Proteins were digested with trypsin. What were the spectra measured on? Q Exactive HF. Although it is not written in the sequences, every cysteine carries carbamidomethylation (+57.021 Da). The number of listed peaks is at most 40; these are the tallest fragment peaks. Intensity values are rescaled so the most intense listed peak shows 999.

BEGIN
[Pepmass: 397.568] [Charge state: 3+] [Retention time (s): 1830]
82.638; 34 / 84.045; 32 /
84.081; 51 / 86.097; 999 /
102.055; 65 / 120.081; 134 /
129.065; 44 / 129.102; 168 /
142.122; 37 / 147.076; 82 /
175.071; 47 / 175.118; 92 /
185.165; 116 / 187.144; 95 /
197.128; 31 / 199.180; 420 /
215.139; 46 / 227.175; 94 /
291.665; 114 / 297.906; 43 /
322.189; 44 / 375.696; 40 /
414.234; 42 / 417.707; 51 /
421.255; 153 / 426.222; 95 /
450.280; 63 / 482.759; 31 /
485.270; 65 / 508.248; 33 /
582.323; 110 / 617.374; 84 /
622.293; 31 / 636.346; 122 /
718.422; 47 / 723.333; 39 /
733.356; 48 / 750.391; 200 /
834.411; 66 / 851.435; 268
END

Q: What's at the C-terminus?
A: Lysine, i.e. K.

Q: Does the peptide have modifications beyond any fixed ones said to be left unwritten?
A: Modifications to report: none.

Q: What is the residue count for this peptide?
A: It has 10 residues.

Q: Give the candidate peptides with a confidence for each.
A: LLITNGEFRK (0.99)

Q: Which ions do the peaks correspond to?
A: 84.045 = imm E-H2O, 84.081 = imm K-NH3, 86.097 = imm L/I, 102.055 = imm E, 120.081 = imm F, 129.102 = y1-H2O, 187.144 = int(IT-CO), 197.128 = int(IT-H2O), 199.180 = a2, 215.139 = int(IT), 227.175 = b2, 375.696 = y6(2+), 417.707 = y7-NH3(2+), 426.222 = y7(2+), 450.280 = y3, 482.759 = y8(2+), 636.346 = y5, 733.356 = y6-NH3, 750.391 = y6, 834.411 = y7-NH3, 851.435 = y7

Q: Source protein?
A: Uncharacterized protein (ASPBRDRAFT_119451, A0A1L9USW0), residues 138 to 147.

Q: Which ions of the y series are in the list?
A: y3, y5, y6, y7 and y8.

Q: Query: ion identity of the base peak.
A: That's imm L/I at m/z 86.097, in other words the immonium ion of leucine or isoleucine.